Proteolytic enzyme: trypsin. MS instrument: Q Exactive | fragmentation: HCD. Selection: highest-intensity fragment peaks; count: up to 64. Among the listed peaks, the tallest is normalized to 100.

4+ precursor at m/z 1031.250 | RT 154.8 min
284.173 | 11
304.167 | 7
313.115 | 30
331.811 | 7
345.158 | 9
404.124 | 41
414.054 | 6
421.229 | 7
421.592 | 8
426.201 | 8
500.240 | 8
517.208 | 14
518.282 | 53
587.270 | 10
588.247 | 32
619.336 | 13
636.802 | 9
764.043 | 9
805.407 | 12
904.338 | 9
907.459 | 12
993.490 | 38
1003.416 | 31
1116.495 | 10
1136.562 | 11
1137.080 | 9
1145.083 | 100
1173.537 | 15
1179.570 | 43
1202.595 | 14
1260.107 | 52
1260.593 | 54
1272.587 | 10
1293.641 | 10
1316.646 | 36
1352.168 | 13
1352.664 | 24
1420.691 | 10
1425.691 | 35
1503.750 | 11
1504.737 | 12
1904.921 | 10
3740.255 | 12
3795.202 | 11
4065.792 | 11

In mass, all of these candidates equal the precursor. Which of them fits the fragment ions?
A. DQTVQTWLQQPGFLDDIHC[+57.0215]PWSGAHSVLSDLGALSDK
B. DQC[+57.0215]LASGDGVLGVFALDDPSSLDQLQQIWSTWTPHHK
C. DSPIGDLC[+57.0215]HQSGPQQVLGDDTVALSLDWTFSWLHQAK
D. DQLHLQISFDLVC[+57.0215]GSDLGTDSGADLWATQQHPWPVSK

Option B. Count of matched b and y ions: 1 for A, 25 for B, 2 for C and 2 for D.

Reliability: confident
Ion assignments: y2 at 284.173; y3 at 421.229; y4 at 518.282; y5 at 619.336; y6 at 805.407; y8 at 993.490; y9 at 1179.570; y11 at 1420.691; y15 at 1904.921; y19^2+ at 1145.083; y20^2+ at 1202.595; y21^2+ at 1260.107; y22^2+ at 1316.646; y23^2+ at 1352.168; y24^2+ at 1425.691; y26^2+ at 1503.750; y35^3+ at 1293.641; b3 at 404.124; b4 at 517.208; b5 at 588.247; b9 at 904.338; b10 at 1003.416; b11 at 1116.495; b12 at 1173.537; b13 at 1272.587; y19-17^2+ at 1136.562; internal-GVF at 304.167; internal-C[+57.0215]LA at 345.158; y23^2+ M+1 at 1352.664